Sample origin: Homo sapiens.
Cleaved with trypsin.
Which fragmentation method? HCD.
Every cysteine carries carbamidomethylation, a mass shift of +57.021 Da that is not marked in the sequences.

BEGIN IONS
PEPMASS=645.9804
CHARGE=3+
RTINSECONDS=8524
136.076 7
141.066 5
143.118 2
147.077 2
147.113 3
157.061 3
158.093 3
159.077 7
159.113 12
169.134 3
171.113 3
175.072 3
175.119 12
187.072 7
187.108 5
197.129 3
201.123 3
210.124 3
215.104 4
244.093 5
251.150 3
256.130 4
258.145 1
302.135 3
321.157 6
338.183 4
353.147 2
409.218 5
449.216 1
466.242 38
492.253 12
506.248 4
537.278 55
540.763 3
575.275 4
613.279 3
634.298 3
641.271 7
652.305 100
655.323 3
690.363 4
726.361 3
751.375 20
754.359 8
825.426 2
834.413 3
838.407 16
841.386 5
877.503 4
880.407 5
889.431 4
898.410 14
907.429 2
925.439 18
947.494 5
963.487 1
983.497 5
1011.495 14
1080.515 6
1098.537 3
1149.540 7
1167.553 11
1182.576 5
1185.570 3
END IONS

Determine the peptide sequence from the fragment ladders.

Precursor record: m/z 645.9804 | charge 3+ | neutral mass 1934.919 Da.

With water plus a proton (19.018) as the starting point, the y ladder from the C-terminus reads:
y1 175.119: +156.101 = R
y2 338.183: +163.064 = Y
y3 409.218: +71.035 = A
y4 466.242: +57.024 = G
y5 537.278: +71.036 = A
y6 652.305: +115.027 = D
y7 751.375: +99.070 = V
y8 838.407: +87.032 = S
y9 925.439: +87.032 = S
y ion 1182.576: +257.137 = a gap that may be E + K, or R + T (this step gives no order)
Taking the last y ion from MH+ leaves 753.35 = a gap, not read here

b fragments, read from the N-terminus, starting with one proton (1.007):
b ion 187.072: +186.065 = a gap that may be W, or A + D, or E + G (this step gives no order)
b ion 244.093: +57.021 = G
b ion 641.271: +397.178 = a gap, not read here
b ion 754.359: +113.088 = L/I
b ion 841.386: +87.027 = S
b ion 898.410: +57.024 = G
b ion 1011.495: +113.085 = L/I
b ion 1098.537: +87.042 = S
b ion 1185.570: +87.033 = S

What the steps support is <gap 186.065>G<gap 397.178>LSGLSSVDAGAYR; they leave the rest open. L stands for leucine or isoleucine, which have the same mass.

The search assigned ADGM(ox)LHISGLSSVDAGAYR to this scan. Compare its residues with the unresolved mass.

186.065 Da is AD, whose residues add up to 186.064.
397.178 Da is M(ox)LH, whose residues add up to 397.178.
Its calculated mass is 1934.916 Da, and the precursor gives 1934.919.

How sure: 99%
Explained peaks: 652.31 [y6]; 537.28 [y5]; 466.24 [y4]; 751.38 [y7]; 925.44 [y9]; 838.41 [y8]; 1011.50 [b10]; 898.41 [b9]; 159.11 [internal SV-CO]; 175.12 [y1]; 1167.55 [b12-H2O]; 754.36 [b7]; 136.08 [imm Y]; 641.27 [b6]; 187.07 [b2]; 159.08 [a2]; 1080.52 [b11-H2O]; 321.16 [y2-NH3]; 409.22 [y3]; 244.09 [b3]; 187.11 [internal SV]; 841.39 [b8]; 880.41 [b9-H2O]; 947.49 [b10-CH4SO]; 1182.58 [y12]; 983.50 [a10]; 338.18 [y2]; 506.25 [b10^2]; 690.36 [b7-CH4SO]; 215.10 [internal VD]; 201.12 [internal IS]; 175.07 [internal SS]; 834.41 [b9-CH4SO]; 1098.54 [b11]; 302.14 [internal SVD]; 1185.57 [b12]; 540.76 [b11-H2O^2]; 158.09 [y1-NH3]; 726.36 [a7]; 171.11 [internal GL]; 251.15 [internal LH]; 157.06 [internal SS-H2O]; 613.28 [a6]; 634.30 [y6-H2O]; 143.12 [internal GL-CO]; 147.08 [internal SS-CO]; 907.43 [y9-H2O]; 258.15 [internal ISG]; 449.22 [y4-NH3]